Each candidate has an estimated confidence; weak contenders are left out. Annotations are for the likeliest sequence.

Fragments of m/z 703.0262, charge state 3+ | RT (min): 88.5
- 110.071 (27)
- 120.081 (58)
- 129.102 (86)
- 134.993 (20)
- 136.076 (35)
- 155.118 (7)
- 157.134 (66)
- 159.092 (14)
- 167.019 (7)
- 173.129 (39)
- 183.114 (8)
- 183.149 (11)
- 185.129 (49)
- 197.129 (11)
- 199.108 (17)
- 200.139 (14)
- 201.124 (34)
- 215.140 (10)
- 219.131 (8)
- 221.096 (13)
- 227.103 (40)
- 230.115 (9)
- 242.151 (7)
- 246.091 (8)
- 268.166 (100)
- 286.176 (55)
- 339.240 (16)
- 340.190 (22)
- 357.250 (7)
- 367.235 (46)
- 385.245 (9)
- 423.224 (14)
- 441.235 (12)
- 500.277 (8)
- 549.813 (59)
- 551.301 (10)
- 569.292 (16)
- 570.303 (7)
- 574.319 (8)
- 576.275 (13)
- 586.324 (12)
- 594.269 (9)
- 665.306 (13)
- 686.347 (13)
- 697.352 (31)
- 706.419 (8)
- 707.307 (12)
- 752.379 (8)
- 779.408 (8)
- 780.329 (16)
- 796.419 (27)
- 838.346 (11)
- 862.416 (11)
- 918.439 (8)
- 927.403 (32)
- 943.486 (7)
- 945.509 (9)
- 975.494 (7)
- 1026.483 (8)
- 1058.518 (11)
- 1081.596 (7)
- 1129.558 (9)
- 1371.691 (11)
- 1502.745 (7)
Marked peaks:
120.081	imm F
157.134	a(2)
173.129	TV-CO internal
183.114	TV-H2O internal
185.129	b(2)
197.129	VP internal
199.108	PE-CO internal
200.139	AK internal
201.124	TV internal
215.140	LT internal
221.096	y(2)
227.103	PE internal
230.115	TQ internal
246.091	NM internal
268.166	b(3)-H2O
286.176	b(3)
340.190	PEL internal
357.250	a(4)
367.235	b(4)-H2O
385.245	b(4)
441.235	PELT internal
569.292	PELTQ internal
594.269	y(5)
665.306	y(6)
697.352	parent-NH3^3+
706.419	b(7)-H2O
780.329	y(7)
927.403	y(8)
1026.483	y(9)
1081.596	b(10)
Candidate: ALTVPELTQQVFDAKNMMA (0.99)
Monoisotopic mass: 2106.0489 Da; Explained intensity: 59%; Bond coverage: 9 of 18; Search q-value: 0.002; Stretches of unproven order: A1-L2, P5-Q10, K15-M17, M18-A19

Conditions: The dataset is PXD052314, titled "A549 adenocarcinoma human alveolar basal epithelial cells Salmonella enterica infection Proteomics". Organisms in this study: Escherichia coli and Homo sapiens. Recorded for this sample: strain: A549; material: cells. Protease treatment was omitted before the peptides were measured. The measurements used Orbitrap Exploris 480 as the mass spectrometer and HCD for fragmentation.